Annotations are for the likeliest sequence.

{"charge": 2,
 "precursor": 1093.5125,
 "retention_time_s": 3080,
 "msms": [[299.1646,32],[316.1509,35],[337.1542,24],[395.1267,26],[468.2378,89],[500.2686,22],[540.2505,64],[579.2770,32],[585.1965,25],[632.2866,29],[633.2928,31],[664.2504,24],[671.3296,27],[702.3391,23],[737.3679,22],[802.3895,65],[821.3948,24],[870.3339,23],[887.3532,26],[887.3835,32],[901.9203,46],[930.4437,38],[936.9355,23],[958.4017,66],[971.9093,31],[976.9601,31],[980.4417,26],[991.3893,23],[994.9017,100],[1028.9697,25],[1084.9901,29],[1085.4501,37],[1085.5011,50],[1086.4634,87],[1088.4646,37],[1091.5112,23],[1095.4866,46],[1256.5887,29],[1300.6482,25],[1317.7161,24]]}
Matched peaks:
mz,ion
468.2378,y4
887.3835,y8
958.4017,y9
1086.4634,y11
1256.5887,y13
821.3948,y17++
316.1509,b3
632.2866,b7
802.3895,b9
930.4437,b10
870.3339,y8-NH3
976.9601,y21-NH3++
1084.9901,p-NH3++
1085.5011,p-NH3++ isotope
Candidates: {"TDVATGSLGQGLGAAC[+57.0215]GMAYTGK": "90%"}
Chemical formula: C90H148N26O33S2; Share of listed intensity explained: 43%; Cleavages seen: 9 of 22; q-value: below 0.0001; Source protein: Transketolase (TKT, P29401); Protein's organism: Homo sapiens; Measured neutral mass: 2185.010 Da; Termini: one end was not made by the enzyme; Order not shown by the fragments: T1-V3, A4-G6, L8-G9, G11-L12, G13-A14, C16-A19, Y20-K23

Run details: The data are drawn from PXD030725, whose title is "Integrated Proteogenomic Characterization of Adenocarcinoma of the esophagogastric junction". Organism(s): Homo sapiens. The sample: material: esophagogastric junction tissue. Peptides were produced with trypsin as the protease. Tandem mass spectra were obtained on autoflex.